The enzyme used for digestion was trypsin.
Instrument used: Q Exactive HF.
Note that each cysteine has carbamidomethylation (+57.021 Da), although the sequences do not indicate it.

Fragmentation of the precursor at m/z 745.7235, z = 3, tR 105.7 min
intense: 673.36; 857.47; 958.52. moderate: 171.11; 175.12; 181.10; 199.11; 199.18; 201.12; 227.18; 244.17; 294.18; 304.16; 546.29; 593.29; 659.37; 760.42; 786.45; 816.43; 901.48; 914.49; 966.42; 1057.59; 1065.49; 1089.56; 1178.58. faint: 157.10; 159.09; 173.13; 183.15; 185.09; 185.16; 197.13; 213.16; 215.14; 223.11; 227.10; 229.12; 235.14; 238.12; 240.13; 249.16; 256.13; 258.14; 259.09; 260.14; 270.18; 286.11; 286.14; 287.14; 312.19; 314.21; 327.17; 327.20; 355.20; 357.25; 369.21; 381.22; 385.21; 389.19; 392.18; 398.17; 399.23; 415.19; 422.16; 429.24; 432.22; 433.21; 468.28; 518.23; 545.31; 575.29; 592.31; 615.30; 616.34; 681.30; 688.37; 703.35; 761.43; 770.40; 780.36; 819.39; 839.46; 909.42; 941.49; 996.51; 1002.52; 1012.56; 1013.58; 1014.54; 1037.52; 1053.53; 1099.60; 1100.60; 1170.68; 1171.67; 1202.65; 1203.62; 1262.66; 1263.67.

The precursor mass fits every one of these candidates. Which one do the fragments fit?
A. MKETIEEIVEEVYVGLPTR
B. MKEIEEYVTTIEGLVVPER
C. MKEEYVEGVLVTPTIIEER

Answer: C, MKEEYVEGVLVTPTIIEER.

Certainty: high, 99%
Identified fragments: 157.10: internal GV, 171.11: internal TP-28, 173.13: internal VT-28, 175.12: y1, 181.10: internal TP-18, 185.16: internal VL-28, 197.13: internal TI-18, 199.11: internal TP, 199.18: internal II-28, 201.12: internal VT, 213.16: internal VL, 215.14: internal TI, 227.18: internal II, 229.12: internal VE, 240.13: internal KE-18, 258.14: internal KE, 259.09: internal EE, 260.14: b2, 270.18: internal GVL, 286.14: internal VEG, 287.14: y2-17, 294.18: internal PTI-18, 304.16: y2, 312.19: internal PTI, 314.21: internal LVT, 385.21: internal VEGV, 389.19: b3, 392.18: internal EYV, 399.23: internal EGVL, 415.19: y3-18, 422.16: internal EEY, 429.24: y7^2+, 433.21: y3, 518.23: b4, 546.29: y4, 659.37: y5, 681.30: b5, 760.42: y6, 780.36: b6, 839.46: y7-18, 857.47: y7, 909.42: b7, 941.49: y8-17, 958.52: y8, 966.42: b8, 1057.59: y9, 1065.49: b9, 1170.68: y10, 1178.58: b10